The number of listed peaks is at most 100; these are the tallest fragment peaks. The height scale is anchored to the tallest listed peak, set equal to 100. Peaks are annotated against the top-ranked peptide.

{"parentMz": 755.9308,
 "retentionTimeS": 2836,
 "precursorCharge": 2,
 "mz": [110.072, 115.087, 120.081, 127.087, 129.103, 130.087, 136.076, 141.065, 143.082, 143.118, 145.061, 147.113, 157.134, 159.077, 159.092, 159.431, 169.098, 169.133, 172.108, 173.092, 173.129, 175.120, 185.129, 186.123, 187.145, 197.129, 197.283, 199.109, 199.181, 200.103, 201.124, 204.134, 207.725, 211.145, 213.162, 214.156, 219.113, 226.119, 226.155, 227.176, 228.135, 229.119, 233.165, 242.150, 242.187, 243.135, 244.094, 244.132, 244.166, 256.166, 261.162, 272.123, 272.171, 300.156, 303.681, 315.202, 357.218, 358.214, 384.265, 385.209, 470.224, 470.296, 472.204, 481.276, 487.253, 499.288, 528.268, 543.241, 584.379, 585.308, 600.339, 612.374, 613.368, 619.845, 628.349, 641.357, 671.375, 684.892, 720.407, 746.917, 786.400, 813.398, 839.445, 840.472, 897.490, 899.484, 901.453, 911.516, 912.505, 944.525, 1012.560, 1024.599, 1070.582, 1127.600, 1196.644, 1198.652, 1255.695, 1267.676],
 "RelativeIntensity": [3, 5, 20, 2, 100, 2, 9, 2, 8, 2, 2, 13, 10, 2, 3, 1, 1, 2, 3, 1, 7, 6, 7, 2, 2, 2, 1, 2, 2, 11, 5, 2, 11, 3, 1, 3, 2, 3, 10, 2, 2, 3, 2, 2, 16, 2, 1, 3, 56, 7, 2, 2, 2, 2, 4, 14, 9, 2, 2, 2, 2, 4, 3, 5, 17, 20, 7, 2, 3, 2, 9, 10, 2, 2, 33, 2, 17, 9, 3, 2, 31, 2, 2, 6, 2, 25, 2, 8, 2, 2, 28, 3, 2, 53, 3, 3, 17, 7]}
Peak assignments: 147.113 y1; 244.166 y2; 315.202 y3; 487.253 y4; 600.339 y5; 671.375 y6; 786.400 y7; 899.484 y8; 1012.560 y9; 1127.600 y10; 1255.695 y11; 628.349 y11^2; 684.892 y12^2; 720.407 y13^2; 143.082 b2; 256.166 b3; 384.265 b4; 499.288 b5; 612.374 b6; 840.472 b8; 911.516 b9; 1024.599 b10; 1196.644 b11; 1267.676 b12; 129.103 y1-18; 130.087 y1-17; 226.155 y2-18; 470.224 y4-17; 619.845 y11-17^2; 481.276 b5-18; 115.087 a2; 584.379 a6; 746.917 precursor-18^2; 157.134 internal AI-28; 169.098 internal AP; 185.129 internal AI; 199.181 internal LL-28; 201.124 internal DL-28; 227.176 internal LL; 229.119 internal DL; 242.187 internal IK; 244.094 internal D(+57.02)A; 244.132 internal KD; 300.156 internal LDA; 470.296 internal IKDL; 472.204 internal DAID(+57.02)
Peptide: AAIKDLLDAID(+57.02)APK
Estimated probability: 0.90
Modifications: carbamidomethylation on D11 | Calculated monoisotopic mass: 1509.8403 Da | Cleavages seen: 13 of 13 | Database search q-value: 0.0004 | Measured neutral mass: 1509.847 Da | Order not fixed by the main ion series: none

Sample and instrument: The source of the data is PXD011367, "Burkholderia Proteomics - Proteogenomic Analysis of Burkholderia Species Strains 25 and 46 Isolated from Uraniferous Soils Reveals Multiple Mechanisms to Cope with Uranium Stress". The sample was sourced from Burkholderia sp. H5.7(2011). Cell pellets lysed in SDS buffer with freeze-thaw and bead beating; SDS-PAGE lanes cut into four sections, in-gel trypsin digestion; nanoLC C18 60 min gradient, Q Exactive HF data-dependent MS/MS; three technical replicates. Protease for the digest: trypsin.